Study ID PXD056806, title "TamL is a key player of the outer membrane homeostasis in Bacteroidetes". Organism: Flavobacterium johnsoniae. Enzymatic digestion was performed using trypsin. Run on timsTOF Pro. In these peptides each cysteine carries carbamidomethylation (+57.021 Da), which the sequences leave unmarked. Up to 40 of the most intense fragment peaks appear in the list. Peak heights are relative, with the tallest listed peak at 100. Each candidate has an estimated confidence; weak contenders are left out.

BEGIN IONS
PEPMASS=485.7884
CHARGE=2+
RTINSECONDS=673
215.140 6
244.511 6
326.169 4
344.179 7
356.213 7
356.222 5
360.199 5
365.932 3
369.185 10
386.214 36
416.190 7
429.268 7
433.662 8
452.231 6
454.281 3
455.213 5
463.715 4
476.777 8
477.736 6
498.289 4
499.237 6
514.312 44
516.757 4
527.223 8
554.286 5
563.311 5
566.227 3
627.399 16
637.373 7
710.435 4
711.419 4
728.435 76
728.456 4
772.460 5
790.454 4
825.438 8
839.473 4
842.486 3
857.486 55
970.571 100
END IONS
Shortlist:
* IETIKPNR, high
Molecular formula: C42H75N13O13
Theoretical neutral mass: 969.5607 Da
Precursor mass error: +1.6 ppm
Matched intensity: 74%
Cleavages seen: 5 of 7
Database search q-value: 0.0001
Measured neutral mass: 969.562 Da
Peak annotations: a2 = 215.140; b3-18 = 326.169; b3 = 344.179; y6-17^2 = 356.213; y3-17 = 369.185; y3 = 386.214; precursor-18^2 = 476.777; y4 = 514.312; y5 = 627.399; y6-18 = 710.435; y6-17 = 711.419; y6 = 728.435; y7-18 = 839.473; y7 = 857.486; precursor = 970.571